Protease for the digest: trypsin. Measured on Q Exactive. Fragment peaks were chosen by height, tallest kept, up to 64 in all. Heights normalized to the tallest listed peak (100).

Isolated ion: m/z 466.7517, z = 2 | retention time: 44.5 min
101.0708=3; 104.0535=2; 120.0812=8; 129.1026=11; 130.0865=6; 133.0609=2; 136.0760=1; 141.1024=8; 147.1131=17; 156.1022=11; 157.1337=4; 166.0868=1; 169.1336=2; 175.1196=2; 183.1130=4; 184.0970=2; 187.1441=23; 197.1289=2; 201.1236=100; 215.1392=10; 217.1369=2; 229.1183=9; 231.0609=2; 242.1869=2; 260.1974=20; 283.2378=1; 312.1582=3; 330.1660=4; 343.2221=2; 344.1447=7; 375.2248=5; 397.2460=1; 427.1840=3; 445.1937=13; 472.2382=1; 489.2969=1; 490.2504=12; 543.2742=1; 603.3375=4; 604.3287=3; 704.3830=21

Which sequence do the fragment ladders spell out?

The precursor's neutral mass is 931.489 Da, given m/z 466.7517 and charge 2+.

y ladder (C-terminus first), start = water + proton (19.018):
y1 147.1131: +128.0953 = K
y2 260.1974: +113.0843 = L/I
y3 375.2248: +115.0274 = D
y4 490.2504: +115.0256 = D
y5 603.3375: +113.0871 = L/I
y6 704.3830: +101.0455 = T
Last y ion to whole peptide (MH+): 228.11 = tentatively D + L/I, or E + V, or M + P, order unknown

b-ion ladder, read starting at the N-terminus, from a single proton (1.007):
b2 229.1183: +228.1110 = tentatively D + L/I, or E + V, or M + P, order unknown
b3 330.1660: +101.0477 = T

Partial sequence: [228.1110]TLDDLK. Leu and Ile weigh the same, so both are written L.

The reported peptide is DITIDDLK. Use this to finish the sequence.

Gap 228.1110 -> DI (228.111)
The peptide's calculated mass is 931.486 Da.

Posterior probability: 98%
What each peak is:
* 129.1026 = y1-H2O
* 130.0865 = y1-NH3
* 147.1131 = y1
* 187.1441 = int. IT-CO
* 197.1289 = int. IT-H2O
* 201.1236 = a2
* 215.1392 = int. IT
* 229.1183 = b2
* 231.0609 = int. DD
* 242.1869 = y2-H2O
* 260.1974 = y2
* 312.1582 = b3-H2O
* 330.1660 = b3
* 344.1447 = int. IDD
* 375.2248 = y3
* 445.1937 = int. TIDD
* 472.2382 = y4-H2O
* 490.2504 = y4
* 603.3375 = y5
* 704.3830 = y6